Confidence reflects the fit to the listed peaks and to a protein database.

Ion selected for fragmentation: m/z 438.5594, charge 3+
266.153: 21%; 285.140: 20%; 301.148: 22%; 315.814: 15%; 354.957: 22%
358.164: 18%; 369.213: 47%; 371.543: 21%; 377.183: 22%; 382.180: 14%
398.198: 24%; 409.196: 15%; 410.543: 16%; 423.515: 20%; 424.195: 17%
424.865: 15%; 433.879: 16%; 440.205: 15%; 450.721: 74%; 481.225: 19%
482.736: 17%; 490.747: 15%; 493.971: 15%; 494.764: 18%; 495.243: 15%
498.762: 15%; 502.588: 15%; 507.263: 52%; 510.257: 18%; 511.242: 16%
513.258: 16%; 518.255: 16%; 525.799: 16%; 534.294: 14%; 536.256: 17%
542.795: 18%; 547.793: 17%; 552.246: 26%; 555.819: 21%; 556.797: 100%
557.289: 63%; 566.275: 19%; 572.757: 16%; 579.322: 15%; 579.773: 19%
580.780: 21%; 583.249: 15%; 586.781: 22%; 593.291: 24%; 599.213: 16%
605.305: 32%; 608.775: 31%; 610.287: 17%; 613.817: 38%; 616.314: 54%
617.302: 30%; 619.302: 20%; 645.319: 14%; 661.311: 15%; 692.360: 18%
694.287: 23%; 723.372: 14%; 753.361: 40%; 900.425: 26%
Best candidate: SNVIFHGHSSTK (99%)
Calculated monoisotopic mass: 1312.6524 Da | Bonds covered: 6 of 11 | Neutral mass: 1312.656 Da | Stretches of unproven order: G7-K12
Peaks accounted for: 301.148 (b3) | 377.183 (y7++) | 450.721 (y8++) | 507.263 (y9++) | 547.793 (y10-H2O++) | 556.797 (y10++) | 605.305 (y11-NH3++) | 613.817 (y11++) | 616.314 (y6) | 753.361 (y7) | 900.425 (y8)

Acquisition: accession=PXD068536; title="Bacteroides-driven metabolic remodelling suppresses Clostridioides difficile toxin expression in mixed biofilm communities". The sample material stems from Phocaeicola dorei CL02T00C15. The study asks how Bacteroides species change Clostridioides difficile toxin expression in mixed biofilms. Proteomics compares Phocaeicola (Bacteroides) dorei biofilms grown alone with biofilms co-cultured with C. difficile, three biological replicates each. Sample details: strain: CL02T00C15; medium: SAB+ broth. Enzymatic digestion was performed using trypsin. The mass spectrometer used for acquisition was timsTOF Pro.